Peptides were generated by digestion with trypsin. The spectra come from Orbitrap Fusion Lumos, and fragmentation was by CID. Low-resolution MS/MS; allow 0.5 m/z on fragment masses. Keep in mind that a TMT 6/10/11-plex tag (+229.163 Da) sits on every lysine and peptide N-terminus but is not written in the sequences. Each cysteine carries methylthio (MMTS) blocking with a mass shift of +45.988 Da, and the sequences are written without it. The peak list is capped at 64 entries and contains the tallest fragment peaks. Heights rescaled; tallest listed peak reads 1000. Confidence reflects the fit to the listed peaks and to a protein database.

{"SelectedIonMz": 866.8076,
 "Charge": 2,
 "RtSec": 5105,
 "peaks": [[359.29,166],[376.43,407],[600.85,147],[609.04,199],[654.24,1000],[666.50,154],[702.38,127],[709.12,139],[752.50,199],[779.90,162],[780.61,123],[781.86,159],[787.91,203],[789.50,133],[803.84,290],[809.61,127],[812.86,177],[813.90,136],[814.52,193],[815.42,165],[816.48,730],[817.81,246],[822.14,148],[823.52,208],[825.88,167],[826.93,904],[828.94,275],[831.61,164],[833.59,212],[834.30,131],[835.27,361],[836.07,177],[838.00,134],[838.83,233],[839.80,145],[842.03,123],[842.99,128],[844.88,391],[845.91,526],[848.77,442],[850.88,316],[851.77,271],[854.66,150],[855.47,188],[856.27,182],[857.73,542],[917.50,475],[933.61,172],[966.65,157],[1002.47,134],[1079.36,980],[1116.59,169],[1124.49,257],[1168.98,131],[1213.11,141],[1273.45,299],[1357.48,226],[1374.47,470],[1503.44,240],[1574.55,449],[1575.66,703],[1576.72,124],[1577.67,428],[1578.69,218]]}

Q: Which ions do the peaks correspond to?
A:
  376.43 y1
  654.24 y3
  1124.49 y7
  1273.45 y8
  1374.47 y9
  359.29 b1
  666.50 b4
  1079.36 b7
  1357.48 b9
  857.73 p-H2O^2

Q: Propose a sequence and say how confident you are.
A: ETCGCCDCEK, 99%